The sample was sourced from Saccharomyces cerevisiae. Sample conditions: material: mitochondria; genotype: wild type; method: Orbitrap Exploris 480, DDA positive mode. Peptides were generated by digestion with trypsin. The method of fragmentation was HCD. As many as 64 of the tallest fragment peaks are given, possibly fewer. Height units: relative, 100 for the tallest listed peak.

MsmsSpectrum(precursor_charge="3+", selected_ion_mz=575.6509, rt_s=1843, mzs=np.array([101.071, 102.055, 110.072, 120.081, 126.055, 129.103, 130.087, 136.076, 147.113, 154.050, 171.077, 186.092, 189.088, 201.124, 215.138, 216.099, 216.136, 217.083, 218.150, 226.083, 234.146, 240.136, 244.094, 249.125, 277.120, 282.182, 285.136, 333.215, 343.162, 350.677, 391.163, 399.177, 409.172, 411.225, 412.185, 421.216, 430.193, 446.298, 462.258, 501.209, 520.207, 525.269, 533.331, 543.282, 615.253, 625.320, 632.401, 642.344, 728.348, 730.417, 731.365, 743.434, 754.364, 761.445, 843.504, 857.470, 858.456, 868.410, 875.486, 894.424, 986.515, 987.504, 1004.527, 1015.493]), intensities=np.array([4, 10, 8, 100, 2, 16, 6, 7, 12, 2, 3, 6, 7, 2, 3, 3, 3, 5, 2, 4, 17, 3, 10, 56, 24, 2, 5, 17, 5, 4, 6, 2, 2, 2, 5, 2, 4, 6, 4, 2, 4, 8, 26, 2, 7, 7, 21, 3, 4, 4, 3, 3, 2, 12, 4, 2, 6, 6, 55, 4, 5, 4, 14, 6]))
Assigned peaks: a(1) = 102.055; imm(H) = 110.072; y(1)-H2O = 129.103; y(1)-NH3 = 130.087; imm(Y) = 136.076; y(1) = 147.113; y(2)-NH3 = 201.124; y(2) = 218.150; b(2)-H2O = 240.136; b(3) = 421.216; y(8) = 730.417; y(9) = 843.504
Suggested sequence: EKYPNHLIGGADLVAK (probable)
Monoisotopic mass: 1723.9257 Da | Precursor mass error: +3.0 ppm | Explained intensity: 13% | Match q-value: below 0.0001 | Protein match: Large ribosomal subunit protein uL1m (MRPL1, Q04599) | Residues: 143-158 | Organism: Saccharomyces cerevisiae | Precursor neutral mass: 1723.931 Da | Order not fixed by the main ion series: E1-Y3, P4-L7, G9-V14
Likely also present: FENEVSIVSK/2 at m/z 576.30, with y(2) = 234.146; b(2) = 277.120; y(3) = 333.215; b(3) = 391.163; y(4) = 446.298; b(4) = 520.207; y(5) = 533.331; y(6) = 632.401; y(7) = 761.445